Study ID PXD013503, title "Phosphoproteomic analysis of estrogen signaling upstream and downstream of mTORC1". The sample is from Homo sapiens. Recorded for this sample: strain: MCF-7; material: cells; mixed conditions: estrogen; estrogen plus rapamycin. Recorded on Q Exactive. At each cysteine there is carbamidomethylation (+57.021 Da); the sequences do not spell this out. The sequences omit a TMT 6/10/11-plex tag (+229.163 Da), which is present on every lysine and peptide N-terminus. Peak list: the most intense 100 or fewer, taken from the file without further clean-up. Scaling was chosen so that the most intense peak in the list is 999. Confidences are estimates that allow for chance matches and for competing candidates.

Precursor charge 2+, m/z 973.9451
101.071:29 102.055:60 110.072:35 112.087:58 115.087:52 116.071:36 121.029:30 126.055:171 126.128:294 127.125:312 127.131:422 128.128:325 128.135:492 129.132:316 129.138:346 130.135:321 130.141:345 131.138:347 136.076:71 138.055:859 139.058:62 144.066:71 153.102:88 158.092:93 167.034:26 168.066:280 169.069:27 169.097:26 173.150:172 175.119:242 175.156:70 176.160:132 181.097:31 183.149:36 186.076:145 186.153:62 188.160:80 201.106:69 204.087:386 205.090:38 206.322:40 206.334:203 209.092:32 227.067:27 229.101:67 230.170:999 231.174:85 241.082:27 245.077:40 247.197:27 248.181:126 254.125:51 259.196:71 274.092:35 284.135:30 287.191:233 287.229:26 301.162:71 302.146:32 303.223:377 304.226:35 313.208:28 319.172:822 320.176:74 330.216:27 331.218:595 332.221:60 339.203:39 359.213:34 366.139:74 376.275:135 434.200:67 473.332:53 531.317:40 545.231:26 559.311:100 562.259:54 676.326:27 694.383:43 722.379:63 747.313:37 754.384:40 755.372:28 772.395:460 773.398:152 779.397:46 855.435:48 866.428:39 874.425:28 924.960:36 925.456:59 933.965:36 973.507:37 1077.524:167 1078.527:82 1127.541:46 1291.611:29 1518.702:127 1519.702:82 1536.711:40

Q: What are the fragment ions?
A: 101.071 = imm. Q, 112.087 = imm. R-NH3, 126.128 = reporter, 127.125 = reporter, 127.131 = reporter, 128.128 = reporter, 128.135 = reporter, 129.132 = reporter, 129.138 = reporter, 130.135 = reporter, 130.141 = reporter, 131.138 = reporter, 136.076 = imm. Y, 158.092 = y1-NH3+, 175.119 = y1+, 230.170 = tag ion, 231.174 = tag ion isotope, 301.162 = y3-H2O+, 302.146 = y3-NH3+, 303.223 = a1+, 304.226 = a1+ isotope, 319.172 = y3+, 320.176 = y3+ isotope, 331.218 = b1+, 332.221 = b1+ isotope, 339.203 = internal-PLQ, 434.200 = y4+, 531.317 = a3+, 545.231 = y5-NH3+, 559.311 = b3+, 562.259 = y5+, 694.383 = a4+, 722.379 = b4+, 754.384 = y7-H2O+, 755.372 = y7-NH3+, 772.395 = y7+, 773.398 = y7+ isotope, 779.397 = b5+, 855.435 = y8-H3PO4+, 866.428 = b6+, 924.960 = precursor-H3PO4++, 925.456 = precursor-H3PO4++ isotope, 1077.524 = b8-H3PO4+, 1078.527 = b8-H3PO4+ isotope, 1127.541 = y11-H3PO4+, 1518.702 = y14-H3PO4+, 1519.702 = y14-H3PO4+ isotope

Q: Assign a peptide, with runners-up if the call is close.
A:
1. TPMYGSQT[Phospho]PLQDGSR	99%

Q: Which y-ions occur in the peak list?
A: y1, y3, y4, y5 and y7.

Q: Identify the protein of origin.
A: Transcription elongation factor SPT5 (SUPT5H, O00267), residues 784 to 798.

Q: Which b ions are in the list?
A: b1, b3, b4, b5 and b6.